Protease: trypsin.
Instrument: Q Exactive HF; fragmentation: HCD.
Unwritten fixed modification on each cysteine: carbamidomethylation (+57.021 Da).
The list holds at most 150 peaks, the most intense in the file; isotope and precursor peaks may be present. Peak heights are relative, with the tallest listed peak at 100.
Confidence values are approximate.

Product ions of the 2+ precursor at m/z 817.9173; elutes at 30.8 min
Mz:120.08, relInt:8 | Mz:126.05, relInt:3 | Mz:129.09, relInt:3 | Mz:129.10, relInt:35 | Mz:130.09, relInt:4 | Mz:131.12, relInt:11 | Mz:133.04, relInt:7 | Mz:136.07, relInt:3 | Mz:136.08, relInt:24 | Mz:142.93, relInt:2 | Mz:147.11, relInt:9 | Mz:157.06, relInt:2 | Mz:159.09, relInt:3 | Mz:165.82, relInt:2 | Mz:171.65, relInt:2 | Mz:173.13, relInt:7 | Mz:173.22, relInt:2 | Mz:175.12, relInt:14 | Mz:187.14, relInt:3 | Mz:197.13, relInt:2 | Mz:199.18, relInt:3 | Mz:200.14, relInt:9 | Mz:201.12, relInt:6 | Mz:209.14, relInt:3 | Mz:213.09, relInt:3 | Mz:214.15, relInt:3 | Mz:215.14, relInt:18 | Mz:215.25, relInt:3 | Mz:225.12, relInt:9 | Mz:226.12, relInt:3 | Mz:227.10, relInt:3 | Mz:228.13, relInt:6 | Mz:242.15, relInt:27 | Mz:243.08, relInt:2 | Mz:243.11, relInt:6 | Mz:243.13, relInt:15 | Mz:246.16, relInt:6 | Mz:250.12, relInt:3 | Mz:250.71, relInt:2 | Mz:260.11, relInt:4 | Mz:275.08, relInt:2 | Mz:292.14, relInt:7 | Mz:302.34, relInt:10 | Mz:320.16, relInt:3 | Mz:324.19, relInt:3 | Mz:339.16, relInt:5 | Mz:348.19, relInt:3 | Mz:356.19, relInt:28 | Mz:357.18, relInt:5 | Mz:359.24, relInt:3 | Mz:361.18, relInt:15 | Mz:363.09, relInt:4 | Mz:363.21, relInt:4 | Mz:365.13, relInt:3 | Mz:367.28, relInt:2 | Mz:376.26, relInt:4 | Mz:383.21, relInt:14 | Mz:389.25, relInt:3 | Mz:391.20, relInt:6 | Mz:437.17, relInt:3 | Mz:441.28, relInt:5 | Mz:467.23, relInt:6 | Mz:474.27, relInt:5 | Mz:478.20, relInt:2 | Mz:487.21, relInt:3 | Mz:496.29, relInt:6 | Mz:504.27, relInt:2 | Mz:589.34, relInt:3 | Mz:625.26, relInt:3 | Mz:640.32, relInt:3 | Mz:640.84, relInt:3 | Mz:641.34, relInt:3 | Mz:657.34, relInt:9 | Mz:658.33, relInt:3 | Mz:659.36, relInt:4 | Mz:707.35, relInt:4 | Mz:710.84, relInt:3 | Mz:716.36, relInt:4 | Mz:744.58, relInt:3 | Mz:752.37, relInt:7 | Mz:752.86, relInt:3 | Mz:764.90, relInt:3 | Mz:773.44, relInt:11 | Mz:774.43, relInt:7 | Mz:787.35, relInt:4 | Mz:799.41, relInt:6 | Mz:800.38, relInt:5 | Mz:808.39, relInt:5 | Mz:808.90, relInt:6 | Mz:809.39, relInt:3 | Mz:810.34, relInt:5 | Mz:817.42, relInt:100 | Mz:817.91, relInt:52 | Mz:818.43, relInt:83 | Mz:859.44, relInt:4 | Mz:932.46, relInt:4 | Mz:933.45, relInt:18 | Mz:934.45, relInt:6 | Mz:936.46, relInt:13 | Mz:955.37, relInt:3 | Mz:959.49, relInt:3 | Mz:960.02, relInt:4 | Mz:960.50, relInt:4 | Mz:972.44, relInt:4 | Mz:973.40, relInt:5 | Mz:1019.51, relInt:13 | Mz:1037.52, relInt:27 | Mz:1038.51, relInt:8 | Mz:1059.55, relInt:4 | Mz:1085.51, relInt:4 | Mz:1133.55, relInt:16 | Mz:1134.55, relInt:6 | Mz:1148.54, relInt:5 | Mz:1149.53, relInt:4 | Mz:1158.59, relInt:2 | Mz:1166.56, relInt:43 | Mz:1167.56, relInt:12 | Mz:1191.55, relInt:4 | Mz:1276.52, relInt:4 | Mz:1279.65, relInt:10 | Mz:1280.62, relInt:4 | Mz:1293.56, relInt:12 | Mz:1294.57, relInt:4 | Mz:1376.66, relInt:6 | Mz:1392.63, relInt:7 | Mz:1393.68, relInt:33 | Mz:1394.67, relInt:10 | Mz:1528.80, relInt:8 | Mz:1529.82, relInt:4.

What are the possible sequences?
IQNIETYNYIHAR - high

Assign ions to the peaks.
1166.56 (y9), 1393.68 (y11), 356.19 (b3), 242.15 (b2), 1037.52 (y8), 136.08 (imm. Y), 215.14 (IE-CO internal), 243.13 (IE internal), 175.12 (y1), 383.21 (y3), 1019.51 (y8-H2O), 936.46 (y7), 1167.56 (y9 13C), 1279.65 (y10), 200.14 (NI-CO internal), 225.12 (b2-NH3), 1038.51 (y8 13C), 752.37 (y12-H2O^2), 246.16 (y2), 496.29 (y4), 1376.66 (y11-NH3), 243.11 (QN internal), 228.13 (NI internal), 357.18 (NIE internal), 1148.54 (y9-H2O), 339.16 (b3-NH3), 659.36 (y5), 1149.53 (y9-NH3), 752.86 (y12-H2O^2 13C), 640.32 (y10^2), 214.15 (a2)

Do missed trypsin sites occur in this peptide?
Missed sites: 0.

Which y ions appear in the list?
y1, y2, y3, y4, y5, y7, y8, y9, y10 and y11.

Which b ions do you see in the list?
b2 and b3.

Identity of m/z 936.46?
m/z 936.46 is due to y7, that is, the last 7 residues (YNYIHAR), charge 1+.